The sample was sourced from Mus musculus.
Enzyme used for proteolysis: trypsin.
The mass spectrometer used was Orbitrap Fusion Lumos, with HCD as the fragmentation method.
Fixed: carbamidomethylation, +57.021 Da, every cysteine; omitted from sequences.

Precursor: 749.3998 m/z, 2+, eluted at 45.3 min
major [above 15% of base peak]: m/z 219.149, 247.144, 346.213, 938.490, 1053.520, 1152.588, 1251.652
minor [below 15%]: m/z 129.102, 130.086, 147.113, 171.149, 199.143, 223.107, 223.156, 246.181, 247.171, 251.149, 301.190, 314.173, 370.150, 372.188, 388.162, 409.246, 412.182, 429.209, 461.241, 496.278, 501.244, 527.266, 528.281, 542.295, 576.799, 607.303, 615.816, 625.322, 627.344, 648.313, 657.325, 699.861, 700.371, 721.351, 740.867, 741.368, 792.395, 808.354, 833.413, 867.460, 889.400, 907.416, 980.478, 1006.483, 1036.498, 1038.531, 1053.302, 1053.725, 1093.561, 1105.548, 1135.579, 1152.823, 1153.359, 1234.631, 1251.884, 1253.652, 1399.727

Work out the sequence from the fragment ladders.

The neutral mass calculated from the precursor m/z 749.3998 and charge 2+ is 1496.785 Da.

The y ions, taken from the C-terminus, build up from water plus a proton (19.018):
y1 147.113: +128.095 = K
y2 246.181: +99.068 = V
y3 409.246: +163.065 = Y
y4 496.278: +87.032 = S
y5 625.322: +129.044 = E
y 867.460: +242.138 = possibly E + L/I, or K + N
y 938.490: +71.030 = A
y 1053.520: +115.030 = D
y 1152.588: +99.068 = V
y 1251.652: +99.064 = V
Remainder from the last y ion to MH+: 246.14 = possibly F + V

Start at 1.007 (a proton) and follow the b series from the N-terminus:
b2 247.144: +246.137 = possibly F + V
b3 346.213: +99.069 = V

Together the steps give [246.137]VVDA[242.138]ESYVK, with each open stretch written as its mass.

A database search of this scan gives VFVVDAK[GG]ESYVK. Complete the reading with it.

246.137 Da is VF, whose residues add up to 246.137.
242.138 Da is K[GG], whose residues add up to 242.138.
Whole peptide: calculated 1496.787 Da, measured 1496.785.

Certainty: 99%
Peak annotations: [(147.113, "y1"), (246.181, "y2"), (409.246, "y3"), (496.278, "y4"), (625.322, "y5"), (867.460, "y6"), (938.490, "y7"), (1053.520, "y8"), (527.266, "y8^2+"), (1152.588, "y9"), (576.799, "y9^2+"), (1251.652, "y10"), (699.861, "y11^2+"), (247.144, "b2"), (346.213, "b3"), (129.102, "y1-18"), (130.086, "y1-17"), (607.303, "y5-18"), (461.241, "y7-17^2+"), (1036.498, "y8-17"), (1135.579, "y9-17"), (542.295, "b5-18"), (219.149, "a2"), (171.149, "VV-28 internal"), (199.143, "VV internal"), (314.173, "VVD internal"), (372.188, "K[GG]E internal"), (429.209, "DAK[GG] internal"), (528.281, "VDAK[GG] internal")]